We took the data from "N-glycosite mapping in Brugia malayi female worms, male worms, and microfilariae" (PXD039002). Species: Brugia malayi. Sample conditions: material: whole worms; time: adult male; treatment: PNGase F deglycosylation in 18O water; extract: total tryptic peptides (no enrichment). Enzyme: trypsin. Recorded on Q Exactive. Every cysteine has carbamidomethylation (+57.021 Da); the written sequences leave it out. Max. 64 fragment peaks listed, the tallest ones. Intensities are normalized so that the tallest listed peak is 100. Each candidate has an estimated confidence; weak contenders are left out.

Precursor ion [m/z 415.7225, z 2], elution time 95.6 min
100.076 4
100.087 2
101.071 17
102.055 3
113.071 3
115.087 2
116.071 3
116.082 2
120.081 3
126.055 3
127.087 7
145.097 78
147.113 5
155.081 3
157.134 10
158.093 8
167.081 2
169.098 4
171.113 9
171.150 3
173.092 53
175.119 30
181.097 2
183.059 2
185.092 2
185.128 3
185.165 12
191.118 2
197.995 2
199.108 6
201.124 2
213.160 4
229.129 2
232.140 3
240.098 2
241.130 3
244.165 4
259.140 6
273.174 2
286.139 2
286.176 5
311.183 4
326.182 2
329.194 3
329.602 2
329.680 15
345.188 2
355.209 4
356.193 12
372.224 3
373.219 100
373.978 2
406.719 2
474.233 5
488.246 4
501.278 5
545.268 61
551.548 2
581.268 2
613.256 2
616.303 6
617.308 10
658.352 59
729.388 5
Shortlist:
1. TAIGDPTR, 99%
Modified residues: none
Error: +1.3 ppm
Explained intensity: 75%
Bond coverage: 6 of 7
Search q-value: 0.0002
Neutral mass: 829.430 Da
Order not shown by the fragments: P6-T7
Fragment ions:
100.076 4 ?
100.087 2 ?
101.071 17 ?
102.055 3 ?
113.071 3 ?
115.087 2 ?
116.071 3 ?
116.082 2 ?
120.081 3 ?
126.055 3 ?
127.087 7 ?
145.097 78 a2
147.113 5 ?
155.081 3 b2-H2O
157.134 10 internal AI-CO
158.093 8 y1-NH3
167.081 2 ?
169.098 4 ?
171.113 9 internal IG
171.150 3 ?
173.092 53 b2
175.119 30 y1
181.097 2 internal PT-H2O
183.059 2 ?
185.092 2 ?
185.128 3 internal AI
185.165 12 ?
191.118 2 ?
197.995 2 ?
199.108 6 internal PT
201.124 2 ?
213.160 4 ?
229.129 2 ?
232.140 3 ?
240.098 2 ?
241.130 3 ?
244.165 4 ?
259.140 6 y2-NH3
273.174 2 ?
286.139 2 internal IGD
286.176 5 b3
311.183 4 ?
326.182 2 ?
329.194 3 ?
329.602 2 ?
329.680 15 y6^2
345.188 2 ?
355.209 4 y3-H2O
356.193 12 y3-NH3
372.224 3 ?
373.219 100 y3
373.978 2 ?
406.719 2 precursor-H2O^2
474.233 5 ?
488.246 4 y4
501.278 5 ?
545.268 61 y5
551.548 2 ?
581.268 2 ?
613.256 2 ?
616.303 6 ?
617.308 10 ?
658.352 59 y6
729.388 5 y7